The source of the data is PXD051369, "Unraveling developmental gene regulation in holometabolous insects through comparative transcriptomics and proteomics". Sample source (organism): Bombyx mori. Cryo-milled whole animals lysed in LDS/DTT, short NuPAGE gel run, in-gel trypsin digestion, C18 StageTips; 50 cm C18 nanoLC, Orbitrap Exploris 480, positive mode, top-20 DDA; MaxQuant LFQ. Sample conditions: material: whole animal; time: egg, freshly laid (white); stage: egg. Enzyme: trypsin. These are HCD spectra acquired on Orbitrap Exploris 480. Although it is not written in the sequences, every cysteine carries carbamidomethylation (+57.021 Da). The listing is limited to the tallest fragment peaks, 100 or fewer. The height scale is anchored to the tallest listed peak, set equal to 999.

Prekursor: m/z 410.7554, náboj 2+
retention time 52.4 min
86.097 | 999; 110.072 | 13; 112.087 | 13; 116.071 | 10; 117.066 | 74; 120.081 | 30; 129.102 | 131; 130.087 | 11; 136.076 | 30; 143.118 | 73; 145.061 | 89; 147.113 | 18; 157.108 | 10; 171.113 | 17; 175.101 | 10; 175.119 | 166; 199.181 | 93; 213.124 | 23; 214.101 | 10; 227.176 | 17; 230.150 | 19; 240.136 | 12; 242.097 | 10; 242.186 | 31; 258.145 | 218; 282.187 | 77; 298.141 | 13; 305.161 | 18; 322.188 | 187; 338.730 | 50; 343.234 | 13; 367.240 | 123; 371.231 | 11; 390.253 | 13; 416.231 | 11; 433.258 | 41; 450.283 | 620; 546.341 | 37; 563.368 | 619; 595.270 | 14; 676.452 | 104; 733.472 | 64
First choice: SGLIKFR
Confidence: 99%
Alternatives: -
PTMs: none
Chemical formula: C38H65N11O9
Peak labels:
86.097  L/I immonium
112.087  R-NH3 immonium
117.066  a2+
120.081  F immonium
143.118  internal GL-CO
145.061  b2+
157.108  y1-H2O+
171.113  internal GL
175.119  y1+
199.181  internal LI-CO
227.176  internal LI
230.150  a3+
240.136  b3-H2O+
242.186  internal IK
258.145  b3+
282.187  y4++
305.161  y2-NH3+
322.188  y2+
338.730  y5++
343.234  a4+
367.240  y6++
371.231  b4+
433.258  y3-NH3+
450.283  y3+
546.341  y4-NH3+
563.368  y4+
676.452  y5+
733.472  y6+